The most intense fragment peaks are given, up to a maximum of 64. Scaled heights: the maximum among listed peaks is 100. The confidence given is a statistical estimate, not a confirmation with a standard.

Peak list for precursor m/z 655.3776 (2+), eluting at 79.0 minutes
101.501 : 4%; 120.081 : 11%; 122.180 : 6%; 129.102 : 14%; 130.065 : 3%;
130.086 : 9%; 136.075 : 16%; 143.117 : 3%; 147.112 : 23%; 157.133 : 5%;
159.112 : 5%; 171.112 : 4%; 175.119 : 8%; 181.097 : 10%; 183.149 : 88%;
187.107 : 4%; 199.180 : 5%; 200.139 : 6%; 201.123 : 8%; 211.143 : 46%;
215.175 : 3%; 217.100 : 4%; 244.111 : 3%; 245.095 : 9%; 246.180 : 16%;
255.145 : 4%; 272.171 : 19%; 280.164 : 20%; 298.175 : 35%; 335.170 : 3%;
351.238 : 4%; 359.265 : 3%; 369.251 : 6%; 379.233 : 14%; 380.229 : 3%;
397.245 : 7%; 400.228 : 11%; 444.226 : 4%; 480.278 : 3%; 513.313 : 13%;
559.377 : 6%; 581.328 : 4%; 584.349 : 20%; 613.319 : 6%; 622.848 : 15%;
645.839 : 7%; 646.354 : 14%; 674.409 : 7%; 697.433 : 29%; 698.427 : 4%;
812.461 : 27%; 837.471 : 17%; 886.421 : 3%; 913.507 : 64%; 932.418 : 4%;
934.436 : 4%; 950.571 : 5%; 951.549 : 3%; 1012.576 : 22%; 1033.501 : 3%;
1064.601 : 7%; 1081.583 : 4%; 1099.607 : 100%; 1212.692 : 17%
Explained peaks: 1099.607 (y10); 183.149 (a2); 913.507 (y8); 211.143 (b2); 298.175 (b3); 697.433 (y6); 812.461 (y7); 1012.576 (y9); 280.164 (b3-H2O); 584.349 (y5); 272.171 (y2); 1212.692 (y11); 379.233 (b4-H2O); 513.313 (y4); 400.228 (y3); 175.119 (y1); 201.123 (internal LS); 397.245 (b4); 613.319 (b6); 369.251 (a4); 159.112 (internal SV-CO); 255.145 (y2-NH3); 187.107 (internal SV); 480.278 (b5-H2O)
Candidate: PLSVTDLALQPR
Estimated probability: 0.99
Modifications: none; Elemental formula: C58H100N16O18; Calculated mass: 1308.7402 Da; Precursor error: +0.4 ppm; Matched intensity: 67%; Bond coverage: 11 of 11; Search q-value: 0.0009; Precursor neutral mass: 1308.741 Da; Residues whose order the peaks leave open: none

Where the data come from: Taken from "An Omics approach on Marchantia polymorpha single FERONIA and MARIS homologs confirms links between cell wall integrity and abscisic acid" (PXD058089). The sample analysed here came from Marchantia polymorpha. Experimental condition: run type: fraction series; material: thallus with rhizoids; pooled conditions: Tak-1, Tak-2, Mpfer-1, Mpmri-1; extract: strong cation exchange fractionation; fraction: SCX fraction 6. Digestion was done with trypsin. These are HCD spectra acquired on Q Exactive Plus.